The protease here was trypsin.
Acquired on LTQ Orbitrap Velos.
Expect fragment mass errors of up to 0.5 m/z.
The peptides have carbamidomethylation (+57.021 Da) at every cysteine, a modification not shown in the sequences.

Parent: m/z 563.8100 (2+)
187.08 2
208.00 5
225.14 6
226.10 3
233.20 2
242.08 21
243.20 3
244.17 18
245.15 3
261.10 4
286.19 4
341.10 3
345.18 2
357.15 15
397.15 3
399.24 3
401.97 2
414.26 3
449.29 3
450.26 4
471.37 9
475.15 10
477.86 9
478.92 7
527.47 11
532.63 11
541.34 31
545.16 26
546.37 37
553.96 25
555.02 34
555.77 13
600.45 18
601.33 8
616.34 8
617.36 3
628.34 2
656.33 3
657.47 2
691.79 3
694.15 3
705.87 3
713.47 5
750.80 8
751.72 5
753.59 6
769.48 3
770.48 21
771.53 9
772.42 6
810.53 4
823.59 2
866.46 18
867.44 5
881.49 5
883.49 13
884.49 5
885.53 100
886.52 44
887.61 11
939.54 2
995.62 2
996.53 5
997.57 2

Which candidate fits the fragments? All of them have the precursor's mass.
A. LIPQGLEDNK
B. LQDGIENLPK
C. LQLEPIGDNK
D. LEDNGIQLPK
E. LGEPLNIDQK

B. Number of matched b and y ions: 5 for A, 12 for B, 8 for C, 7 for D and 4 for E.

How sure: 0.99
Matched peaks: b2-NH3 225.14 | b2 242.08 | y2 244.17 | b3 or y3 357.15 | b4-NH3 397.15 | b4 414.26 | y4 471.37 | b5 527.47 | precursor-H2O²⁺ 555.02 | precursor-NH3²⁺ 555.77 | y5 600.45 | y5 iso1 601.33 | b6 656.33 | y6 713.47 | y7 or b7 770.48 | b8-NH3 866.46 | b8 883.49 | b8 iso1 884.49 | y8 885.53 | y8 iso1 886.52 | y9-H2O 995.62 | y9-NH3 996.53 | y9-NH3 iso1 997.57